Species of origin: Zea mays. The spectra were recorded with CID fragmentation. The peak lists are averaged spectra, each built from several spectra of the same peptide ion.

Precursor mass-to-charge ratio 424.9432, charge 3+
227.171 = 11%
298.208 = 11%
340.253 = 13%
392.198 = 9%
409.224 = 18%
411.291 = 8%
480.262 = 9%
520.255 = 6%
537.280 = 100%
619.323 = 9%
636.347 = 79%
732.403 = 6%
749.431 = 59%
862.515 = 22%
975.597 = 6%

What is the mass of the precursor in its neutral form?
1271.808 Da, i.e. (m/z − 1.00728) × 3.

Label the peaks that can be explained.
409.224 y3 +PHR, 480.262 y4 +A, 537.280 y5 +G, 636.347 y6 +V, 749.431 y7 +L, 862.515 y8 +L, 975.597 y9 +L, 298.208 b3 +ALL, 411.291 b4 +L, 392.198 y3-NH3, 520.255 y5-NH3, 619.323 y6-NH3, 732.403 y7-NH3, 227.171 int. LL, 340.253 int. LLL

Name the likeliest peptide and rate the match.
ALLLLLVGAPHR (0.99)

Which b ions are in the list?
b3 and b4.

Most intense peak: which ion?
Peak at m/z 537.280, assigned y5: the last 5 residues (GAPHR), charge 1+.